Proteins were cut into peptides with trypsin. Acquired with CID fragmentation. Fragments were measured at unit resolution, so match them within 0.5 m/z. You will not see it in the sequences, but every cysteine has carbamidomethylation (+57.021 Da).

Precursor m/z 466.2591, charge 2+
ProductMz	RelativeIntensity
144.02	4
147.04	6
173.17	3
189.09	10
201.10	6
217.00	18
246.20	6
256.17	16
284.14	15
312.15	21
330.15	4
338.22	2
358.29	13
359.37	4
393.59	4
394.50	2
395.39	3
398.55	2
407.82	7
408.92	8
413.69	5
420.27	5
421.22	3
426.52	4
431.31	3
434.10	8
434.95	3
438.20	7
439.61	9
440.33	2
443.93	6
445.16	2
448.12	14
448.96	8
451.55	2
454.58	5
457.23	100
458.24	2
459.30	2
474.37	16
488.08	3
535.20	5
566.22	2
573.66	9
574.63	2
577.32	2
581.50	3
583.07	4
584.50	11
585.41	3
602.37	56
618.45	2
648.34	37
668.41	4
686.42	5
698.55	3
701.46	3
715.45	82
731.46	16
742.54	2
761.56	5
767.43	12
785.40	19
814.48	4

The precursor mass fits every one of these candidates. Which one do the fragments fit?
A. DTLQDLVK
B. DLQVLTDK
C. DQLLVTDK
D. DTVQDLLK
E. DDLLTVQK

Best fit: A

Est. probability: 99%
Interpreted peaks: 457.23 -> prec-H2O(2+) | 715.45 -> y6 | 602.37 -> y5 | 312.15 -> b3-H2O | 785.40 -> b7 | 217.00 -> b2 | 474.37 -> y4 | 358.29 -> y6(2+) | 767.43 -> b7-H2O | 189.09 -> a2 | 147.04 -> y1 | 246.20 -> y2 | 686.42 -> b6 | 668.41 -> b6-H2O | 330.15 -> b3 | 440.33 -> b4-H2O